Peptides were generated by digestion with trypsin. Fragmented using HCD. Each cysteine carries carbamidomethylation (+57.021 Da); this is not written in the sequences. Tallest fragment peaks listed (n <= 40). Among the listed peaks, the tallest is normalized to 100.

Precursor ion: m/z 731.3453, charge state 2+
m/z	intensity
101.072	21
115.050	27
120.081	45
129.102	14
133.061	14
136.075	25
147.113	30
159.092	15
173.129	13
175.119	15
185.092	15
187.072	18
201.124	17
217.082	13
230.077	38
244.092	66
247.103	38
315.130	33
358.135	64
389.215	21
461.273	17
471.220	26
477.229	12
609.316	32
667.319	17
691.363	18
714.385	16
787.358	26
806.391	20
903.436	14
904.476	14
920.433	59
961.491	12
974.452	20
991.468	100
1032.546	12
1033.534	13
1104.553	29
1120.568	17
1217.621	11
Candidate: [+43.0058]-ADQLANDTENSIK (45%); [+43.0058]-ADQLANDTENSLK (45%)
The sequence fits with Ile and with Leu.
Measured neutral mass: 1460.676 Da
Ion assignments (top candidate): 101.072 = Imm-Q; 115.050 = b1; 129.102 = y1-H2O; 147.113 = y1; 173.129 = internal-SI-CO; 201.124 = internal-SI; 217.082 = internal-DT; 230.077 = b2; 244.092 = internal-DQ; 358.135 = b3; 461.273 = y4; 471.220 = b4; 691.363 = y6; 806.391 = y7; 920.433 = y8; 974.452 = y9-NH3; 991.468 = y9; 1104.553 = y10